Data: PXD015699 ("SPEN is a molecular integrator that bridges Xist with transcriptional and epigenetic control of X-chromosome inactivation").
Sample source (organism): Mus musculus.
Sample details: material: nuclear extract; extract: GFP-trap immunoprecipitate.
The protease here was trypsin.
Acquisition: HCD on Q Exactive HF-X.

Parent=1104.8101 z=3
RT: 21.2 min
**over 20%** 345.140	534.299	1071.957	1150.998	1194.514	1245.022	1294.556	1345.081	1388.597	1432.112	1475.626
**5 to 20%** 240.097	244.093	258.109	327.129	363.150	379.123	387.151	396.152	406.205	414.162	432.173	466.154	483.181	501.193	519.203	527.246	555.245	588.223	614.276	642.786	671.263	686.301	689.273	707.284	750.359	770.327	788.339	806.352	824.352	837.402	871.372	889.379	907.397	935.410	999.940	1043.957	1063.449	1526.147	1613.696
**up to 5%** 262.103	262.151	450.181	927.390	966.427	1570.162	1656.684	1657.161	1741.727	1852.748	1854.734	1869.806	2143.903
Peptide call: SSSTSSSTVTSSAGSEQQNQSSSGSESTDKGSSR - 99%
Formula: C123H206N42O65 | Monoisotopic mass: 3311.4105 Da | Intensity explained: 75% | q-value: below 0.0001 | Protein's organism: Mus musculus | Measured neutral mass: 3311.408 Da
Interpreted peaks:
m/z 240.10: internal EQ-18
m/z 244.09: b3-18
m/z 258.11: internal EQ
m/z 262.10: b3
m/z 262.15: y2
m/z 345.14: b4-18
m/z 363.15: b4
m/z 406.21: y4
m/z 432.17: b5-18
m/z 450.18: b5
m/z 519.20: b6-18
m/z 527.25: y10^2
m/z 534.30: y5
m/z 642.79: y13^2
m/z 686.30: y14^2
m/z 707.28: b8-18
m/z 806.35: b9-18
m/z 824.35: b9
m/z 837.40: y8
m/z 871.37: y17^2
m/z 907.40: b10-18
m/z 935.41: y18^2
m/z 999.94: y19^2
m/z 1063.45: y21-17^2
m/z 1071.96: y21^2
m/z 1151.00: y23^2
m/z 1194.51: y24^2
m/z 1245.02: y25^2
m/z 1294.56: y26^2
m/z 1345.08: y27^2
m/z 1388.60: y28^2
m/z 1432.11: y29^2
m/z 1475.63: y30^2
m/z 1526.15: b32^2
m/z 1613.70: y16
m/z 1741.73: y17
m/z 1869.81: y18